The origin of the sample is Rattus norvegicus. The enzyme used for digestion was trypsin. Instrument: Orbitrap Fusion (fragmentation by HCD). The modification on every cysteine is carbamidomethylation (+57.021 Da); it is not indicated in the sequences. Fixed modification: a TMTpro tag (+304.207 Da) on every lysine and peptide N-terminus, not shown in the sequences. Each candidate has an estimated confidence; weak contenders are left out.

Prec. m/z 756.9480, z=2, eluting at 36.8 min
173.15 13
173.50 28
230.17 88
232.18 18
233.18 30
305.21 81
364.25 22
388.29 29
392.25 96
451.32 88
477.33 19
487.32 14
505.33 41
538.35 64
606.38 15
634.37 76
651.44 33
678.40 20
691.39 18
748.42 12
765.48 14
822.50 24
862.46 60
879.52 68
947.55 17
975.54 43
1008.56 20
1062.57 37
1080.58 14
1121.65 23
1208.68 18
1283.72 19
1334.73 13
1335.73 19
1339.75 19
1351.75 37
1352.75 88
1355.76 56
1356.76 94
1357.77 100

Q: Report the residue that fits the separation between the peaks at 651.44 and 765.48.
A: The two peaks differ by 114.04; this matches asparagine (N), residue mass 114.04.

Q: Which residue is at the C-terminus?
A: Lysine, written K.

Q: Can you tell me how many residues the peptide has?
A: 8 residues long.

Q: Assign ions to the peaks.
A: 305.21 (whole tag) | 364.25 (a1) | 392.25 (b1) | 451.32 (y1) | 477.33 (a2) | 487.32 (b2-H2O) | 505.33 (b2) | 606.38 (a3) | 634.37 (b3) | 651.44 (y3) | 748.42 (b4) | 765.48 (y4) | 862.46 (b5) | 879.52 (y5) | 1008.56 (y6) | 1062.57 (b7) | 1121.65 (y7)

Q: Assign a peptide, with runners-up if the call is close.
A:
* SLENNTVK | 99%

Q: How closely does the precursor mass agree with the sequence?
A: A theoretical m/z of 756.9475 puts the error at +0.7 ppm.

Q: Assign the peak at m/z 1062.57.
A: For m/z 1062.57, the assignment is b7: the first 7 residues (SLENNTV), charge 1+.